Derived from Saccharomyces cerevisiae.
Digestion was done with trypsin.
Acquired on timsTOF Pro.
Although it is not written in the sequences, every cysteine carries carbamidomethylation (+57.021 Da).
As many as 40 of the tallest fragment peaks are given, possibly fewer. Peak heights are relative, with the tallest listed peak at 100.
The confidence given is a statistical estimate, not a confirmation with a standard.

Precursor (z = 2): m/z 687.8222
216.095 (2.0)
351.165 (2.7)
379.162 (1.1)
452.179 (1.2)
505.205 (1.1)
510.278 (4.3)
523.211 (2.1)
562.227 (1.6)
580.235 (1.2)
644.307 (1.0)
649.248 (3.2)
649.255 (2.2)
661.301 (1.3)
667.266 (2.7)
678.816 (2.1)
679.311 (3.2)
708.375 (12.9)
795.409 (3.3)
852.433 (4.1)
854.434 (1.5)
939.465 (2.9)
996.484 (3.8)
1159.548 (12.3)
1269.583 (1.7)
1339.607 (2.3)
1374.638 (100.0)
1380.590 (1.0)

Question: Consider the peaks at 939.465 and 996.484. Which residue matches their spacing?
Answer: The spacing of 57.019 matches glycine (G), whose residue mass is 57.021.

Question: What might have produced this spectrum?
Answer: SQYGSGSPTPTHR - almost certain

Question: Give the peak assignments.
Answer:
216.095 → b2
351.165 → a3
379.162 → b3
505.205 → b5-H2O
510.278 → y4
523.211 → b5
562.227 → b6-H2O
580.235 → b6
644.307 → y12²⁺
649.255 → b7-H2O
667.266 → b7
678.816 → precursor-H2O²⁺
679.311 → precursor-NH3²⁺
708.375 → y6
795.409 → y7
852.433 → y8
939.465 → y9
996.484 → y10
1159.548 → y11
1269.583 → y12-H2O
1374.638 → precursor

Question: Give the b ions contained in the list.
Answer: b2, b3, b5, b6 and b7.

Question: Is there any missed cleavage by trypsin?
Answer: Missed sites: 0.

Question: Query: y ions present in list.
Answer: y4, y6, y7, y8, y9, y10, y11 and y12.